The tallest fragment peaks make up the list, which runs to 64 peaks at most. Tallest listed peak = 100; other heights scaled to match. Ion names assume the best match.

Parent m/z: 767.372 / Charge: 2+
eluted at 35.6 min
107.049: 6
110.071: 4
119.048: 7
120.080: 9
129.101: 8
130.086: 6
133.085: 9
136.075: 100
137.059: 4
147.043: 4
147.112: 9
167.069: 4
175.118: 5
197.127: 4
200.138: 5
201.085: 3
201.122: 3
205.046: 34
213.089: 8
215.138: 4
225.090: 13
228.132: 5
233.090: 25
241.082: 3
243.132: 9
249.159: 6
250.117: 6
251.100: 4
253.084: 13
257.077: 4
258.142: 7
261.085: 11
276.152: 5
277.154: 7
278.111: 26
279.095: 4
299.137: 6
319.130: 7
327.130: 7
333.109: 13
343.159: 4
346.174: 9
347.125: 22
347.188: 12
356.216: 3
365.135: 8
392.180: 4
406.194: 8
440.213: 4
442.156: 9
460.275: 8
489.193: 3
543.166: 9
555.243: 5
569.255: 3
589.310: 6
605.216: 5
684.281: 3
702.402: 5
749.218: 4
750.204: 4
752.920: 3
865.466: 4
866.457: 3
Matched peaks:
147.112: y1 +K
276.152: y2 +E
347.188: y3 +A
460.275: y4 +I
589.310: y5 +E
702.402: y6 +L
865.466: y7 +Y
278.111: b2 +YN
129.101: y1-H2O
130.086: y1-NH3
258.142: y2-H2O
261.085: b2-NH3
489.193: b4-NH3
250.117: a2
343.159: internal NLD
356.216: internal LEI
392.180: internal LDY
406.194: internal YLE
440.213: internal YYL
442.156: internal DYY
555.243: internal LDYY
569.255: internal YYLE
136.075: imm Y
Best hit: YNLDYYLEIAEK
Probability: 0.99
Competing matches: none close
Modifications: none
Explained intensity: 46%
Bond coverage: 8 of 11
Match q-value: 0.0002
Organism: Saccharomyces cerevisiae
Observed mass: 1532.729 Da

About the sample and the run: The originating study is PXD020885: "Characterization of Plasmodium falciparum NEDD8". Derived from Saccharomyces cerevisiae. Experimental condition: strain: BY4741; material: anti-HA immunoprecipitate of cell lysate; genotype: rub1 deletion expressing HA-tagged P. falciparum NEDD8; treatment: anti-HA immunoprecipitation; medium: YPD; extract: in-gel tryptic digest. Cleaved with trypsin. Fragmentation: HCD; instrument: Q Exactive HF.